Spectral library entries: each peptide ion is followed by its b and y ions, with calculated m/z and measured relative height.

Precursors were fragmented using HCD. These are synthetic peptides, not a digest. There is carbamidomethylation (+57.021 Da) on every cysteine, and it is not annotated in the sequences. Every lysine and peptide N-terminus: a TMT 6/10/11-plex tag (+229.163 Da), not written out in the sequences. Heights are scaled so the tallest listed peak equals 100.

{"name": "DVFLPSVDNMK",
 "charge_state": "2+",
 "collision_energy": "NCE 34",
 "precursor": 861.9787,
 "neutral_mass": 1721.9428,
 "ms2": [[345.1971,58,"b1"],[376.2757,27,"y1"],[444.2656,52,"b2"],[507.3162,12,"y2"],[510.2733,6,"y7^2"],[591.3340,100,"b3"],[621.3591,48,"y3"],[704.4180,90,"b4"],[736.3861,13,"y4"],[801.4708,2,"b5"],[835.4545,6,"y5"],[888.5028,4,"b6"],[922.4865,6,"y6"],[987.5712,2,"b7"],[1019.5393,87,"y7"],[1102.5981,10,"b8"],[1132.6234,13,"y8"],[1216.6411,2,"b9"],[1279.6918,12,"y9"],[1378.7601,6,"y10"]]}

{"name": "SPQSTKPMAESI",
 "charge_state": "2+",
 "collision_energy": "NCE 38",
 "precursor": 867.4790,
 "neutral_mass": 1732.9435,
 "ms2": [[132.1019,3,"y1"],[219.1339,6,"y2"],[317.2022,100,"b1"],[542.3136,12,"b3"],[544.3292,59,"b6^2"],[592.8556,7,"b7^2"],[629.3456,10,"b4"],[647.3069,18,"y6"],[658.3759,37,"b8^2"],[693.8944,31,"b9^2"],[709.3815,10,"y11^2"],[730.3933,13,"b5"],[758.4157,53,"b10^2"],[801.9317,17,"b11^2"],[1004.5648,13,"y7"],[1087.6511,8,"b6"],[1105.6124,6,"y8"],[1192.6445,13,"y9"],[1417.7559,29,"y11"]]}

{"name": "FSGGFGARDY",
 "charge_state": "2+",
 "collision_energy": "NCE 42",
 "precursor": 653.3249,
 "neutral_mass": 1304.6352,
 "ms2": [[182.0812,12,"y1"],[297.1081,10,"y2"],[377.2386,30,"b1"],[453.2092,7,"y3"],[464.2707,19,"b2"],[505.2745,11,"b8^2"],[521.2921,19,"b3"],[524.2463,5,"y4"],[562.7880,11,"b9^2"],[578.3136,100,"b4"],[581.2678,7,"y5"],[725.3820,36,"b5"],[728.3362,4,"y6"],[782.4034,78,"b6"],[785.3577,5,"y7"],[842.3792,14,"y8"],[853.4406,22,"b7"],[929.4112,32,"y9"]]}

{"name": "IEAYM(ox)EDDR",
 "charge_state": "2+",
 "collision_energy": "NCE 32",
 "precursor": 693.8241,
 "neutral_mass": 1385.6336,
 "ms2": [[175.1190,66,"y1"],[290.1459,100,"y2"],[343.2543,21,"b1"],[405.1729,9,"y3"],[472.2969,29,"b2"],[534.2155,4,"y4"],[543.3340,30,"b3"]]}

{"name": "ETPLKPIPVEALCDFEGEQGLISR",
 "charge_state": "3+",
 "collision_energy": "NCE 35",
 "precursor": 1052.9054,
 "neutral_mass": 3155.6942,
 "ms2": [[175.1190,9,"y1"],[262.1510,7,"y2"],[359.2128,26,"b1"],[375.2350,4,"y3"],[460.2605,27,"b2"],[488.3191,3,"y4"],[514.3312,80,"b5^2"],[545.3406,8,"y5"],[557.3132,1,"b3"],[562.8576,20,"b6^2"],[619.3997,100,"b7^2"],[667.9260,4,"b8^2"],[670.3973,11,"b4"],[673.3992,17,"y6"],[717.4603,17,"b9^2"],[781.9816,32,"b10^2"],[802.4418,4,"y7"],[817.5001,23,"b11^2"],[859.4632,31,"y8"],[874.0421,8,"b12^2"],[954.0574,3,"b13^2"],[960.4620,1,"y17^2"],[988.5058,12,"y9"],[1011.5709,15,"b14^2"],[1027.6552,20,"b5"],[1085.1051,2,"b15^2"],[1124.7080,3,"b6"],[1135.5742,44,"y10"],[1149.6265,3,"b16^2"],[1237.7920,14,"b7"],[1242.6584,2,"b18^2"],[1244.1594,3,"y20^2"],[1250.6012,14,"y11"],[1306.6877,1,"b19^2"],[1335.1985,1,"b20^2"],[1349.2278,5,"y22^2"],[1391.7405,1,"b21^2"],[1399.7516,2,"y23^2"],[1410.6318,25,"y12"],[1433.9132,1,"b9"],[1491.7986,2,"b23^2"],[1523.7158,12,"y13"],[1562.9558,2,"b10"],[1594.7529,17,"y14"],[1723.7955,9,"y15"],[1822.8640,3,"y16"],[1919.9167,30,"y17"]]}

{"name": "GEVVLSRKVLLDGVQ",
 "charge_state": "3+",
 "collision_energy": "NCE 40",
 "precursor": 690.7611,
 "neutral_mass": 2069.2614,
 "ms2": [[147.0764,100,"y1"],[246.1448,8,"y2"],[287.1917,16,"b1"],[416.2343,56,"b2"],[485.7978,16,"b7^2"],[515.3027,68,"b3"],[614.3711,80,"b4"],[664.4268,12,"b8^2"],[713.9609,20,"b9^2"],[727.4551,32,"b5"],[770.5030,36,"b10^2"],[814.4872,8,"b6"],[827.0450,12,"b11^2"],[828.0245,8,"y13^2"],[884.5585,64,"b12^2"],[892.5458,4,"y14^2"],[913.0692,48,"b13^2"],[962.6034,4,"b14^2"],[970.5883,8,"b7"]]}

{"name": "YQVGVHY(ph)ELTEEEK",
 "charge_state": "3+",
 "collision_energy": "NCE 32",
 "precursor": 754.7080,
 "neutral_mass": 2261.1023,
 "ms2": [[376.2757,29,"y1"],[393.2336,2,"b1"],[457.2583,46,"b6^2"],[505.3183,20,"y2"],[521.2921,7,"b2"],[578.7731,54,"b7^2"],[620.3605,5,"b3"],[634.3609,25,"y3"],[643.2944,100,"b8^2"],[677.3820,14,"b4"],[699.8364,38,"b9^2"],[743.8369,16,"y9^2"],[750.3603,7,"b10^2"],[763.4035,32,"y4"],[776.4504,37,"b5"],[793.3710,2,"y10^2"],[814.8816,7,"b11^2"],[864.4512,47,"y5"],[879.4029,4,"b12^2"],[913.5093,5,"b6"],[943.9242,2,"b13^2"],[977.5353,19,"y6"],[1106.5779,13,"y7"],[1349.6075,8,"y8"]]}

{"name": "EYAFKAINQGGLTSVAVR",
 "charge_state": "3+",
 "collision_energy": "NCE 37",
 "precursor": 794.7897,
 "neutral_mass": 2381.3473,
 "ms2": [[175.1190,100,"y1"],[274.1874,10,"y2"],[345.2245,11,"y3"],[359.2128,49,"b1"],[494.2827,12,"y10^2"],[522.2761,31,"b2"],[531.3250,12,"y5"],[549.3234,60,"b5^2"],[584.8420,87,"b6^2"],[593.3132,28,"b3"],[632.3726,19,"y6"],[641.3840,63,"b7^2"],[698.4055,48,"b8^2"],[740.3817,21,"b4"],[745.4567,6,"y7"],[762.4348,29,"b9^2"],[790.9455,14,"b10^2"],[802.4781,13,"y8"],[819.4562,48,"b11^2"],[821.9937,8,"y14^2"],[859.4996,48,"y9"],[875.9982,17,"b12^2"],[895.5280,19,"y15^2"],[926.5221,12,"b13^2"],[931.0465,9,"y16^2"],[970.0381,11,"b14^2"],[987.5582,22,"y10"],[1012.5781,29,"y17^2"],[1055.0908,8,"b16^2"],[1097.6395,7,"b5"],[1101.6011,47,"y11"],[1104.6251,14,"b17^2"],[1214.6852,15,"y12"],[1285.7223,16,"y13"]]}

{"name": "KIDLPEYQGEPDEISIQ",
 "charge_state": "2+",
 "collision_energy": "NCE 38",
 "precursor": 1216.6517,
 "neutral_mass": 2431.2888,
 "ms2": [[147.0764,24,"y1"],[260.1605,8,"y2"],[347.1925,1,"y3"],[460.2766,1,"y4"],[587.4281,29,"b1"],[700.5121,10,"b2"],[723.4238,18,"b8^2"],[751.9346,15,"b9^2"],[801.3989,2,"y7"],[815.5391,100,"b3"],[816.4559,14,"b10^2"],[922.4957,5,"b12^2"],[928.6232,34,"b4"],[987.0170,3,"b13^2"],[1025.6759,2,"b5"],[1154.7185,13,"b6"],[1317.7819,7,"b7"],[1445.8405,4,"b8"],[1502.8619,3,"b9"],[1631.9045,5,"b10"]]}

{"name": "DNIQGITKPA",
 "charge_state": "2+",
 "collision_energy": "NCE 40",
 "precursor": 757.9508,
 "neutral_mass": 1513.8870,
 "ms2": [[187.1077,14,"y2"],[345.1971,71,"b1"],[459.2401,100,"b2"],[572.3242,50,"b3"],[645.4133,25,"y4"],[664.9006,24,"b8^2"],[700.3827,45,"b4"],[713.4269,5,"b9^2"],[757.4042,65,"b5"],[815.5188,17,"y6"],[870.4882,36,"b6"],[943.5774,11,"y7"],[971.5359,20,"b7"],[1170.7043,4,"y9"]]}